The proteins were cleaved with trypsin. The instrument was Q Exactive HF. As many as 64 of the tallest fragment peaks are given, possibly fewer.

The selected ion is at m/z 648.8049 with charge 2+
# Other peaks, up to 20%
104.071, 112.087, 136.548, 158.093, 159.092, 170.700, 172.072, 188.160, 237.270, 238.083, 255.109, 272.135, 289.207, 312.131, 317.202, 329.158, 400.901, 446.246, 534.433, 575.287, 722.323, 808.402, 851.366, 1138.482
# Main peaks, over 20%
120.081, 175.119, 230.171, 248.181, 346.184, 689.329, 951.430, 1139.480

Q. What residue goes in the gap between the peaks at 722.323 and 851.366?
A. gap=129.043; residue=glutamate (E); residue mass=129.043

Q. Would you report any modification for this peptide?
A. Yes, report a TMT 6/10/11-plex tag on the N-terminus.

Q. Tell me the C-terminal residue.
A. Arginine, written R.

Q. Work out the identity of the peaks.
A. 175.119: y1, 346.184: y3, 722.323: y6, 851.366: y7, 317.202: b1, 446.246: b2, 575.287: b3, 689.329: b4, 951.430: b6, 158.093: y1-NH3, 272.135: y2-NH3, 329.158: y3-NH3, 289.207: a1, 172.072: internal GN, 112.087: immonium R-NH3, 120.081: immonium F, 230.171: whole tag

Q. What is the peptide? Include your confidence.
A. [TMT6plex]-SEENFDGNR
P(correct): 99%

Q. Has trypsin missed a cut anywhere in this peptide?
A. None present.

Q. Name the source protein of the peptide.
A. Carboxypeptidase B (Cpb1, B2RS76), residues 16 to 24.

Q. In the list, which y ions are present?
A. y1, y3, y6 and y7.